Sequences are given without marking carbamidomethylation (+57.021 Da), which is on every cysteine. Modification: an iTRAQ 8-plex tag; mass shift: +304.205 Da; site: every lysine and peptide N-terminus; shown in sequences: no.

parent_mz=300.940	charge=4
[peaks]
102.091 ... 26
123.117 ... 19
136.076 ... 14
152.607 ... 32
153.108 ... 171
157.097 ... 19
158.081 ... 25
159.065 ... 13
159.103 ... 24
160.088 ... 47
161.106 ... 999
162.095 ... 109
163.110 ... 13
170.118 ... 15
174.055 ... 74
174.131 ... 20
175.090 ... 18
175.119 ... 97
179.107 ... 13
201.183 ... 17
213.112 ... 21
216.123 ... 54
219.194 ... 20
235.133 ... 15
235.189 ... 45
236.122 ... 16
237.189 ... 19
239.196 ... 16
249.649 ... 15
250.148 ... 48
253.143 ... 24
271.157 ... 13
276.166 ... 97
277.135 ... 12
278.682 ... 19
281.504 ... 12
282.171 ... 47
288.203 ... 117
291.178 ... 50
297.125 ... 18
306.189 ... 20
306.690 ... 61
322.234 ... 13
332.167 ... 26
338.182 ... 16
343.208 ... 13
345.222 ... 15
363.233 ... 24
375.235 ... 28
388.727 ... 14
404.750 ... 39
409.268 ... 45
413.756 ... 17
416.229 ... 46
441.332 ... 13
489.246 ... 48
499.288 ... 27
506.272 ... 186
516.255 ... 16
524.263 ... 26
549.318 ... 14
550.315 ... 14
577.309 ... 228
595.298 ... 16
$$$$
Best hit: GHLLTVTR
Confidence in the match: 90%
Source protein: Rubisco expression protein (cbbX, A0A6B9XT36)
Location: 95-102
Order not shown by the fragments: G1-H2
Assignments: y2 = 276.166 | y1 = 175.119 | b3++ = 306.690 | b2++ = 250.148 | b5-H2O++ = 404.750 | y3 = 375.235 | b2 = 499.288 | b4++ = 363.233 | b5++ = 413.756

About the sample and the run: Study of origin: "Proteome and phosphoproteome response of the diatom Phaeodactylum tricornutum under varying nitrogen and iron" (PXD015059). The specimen is from Phaeodactylum tricornutum. Sample details: material: cells. Proteins were proteolysed with trypsin. The experiment used LTQ Orbitrap Velos as its mass spectrometer.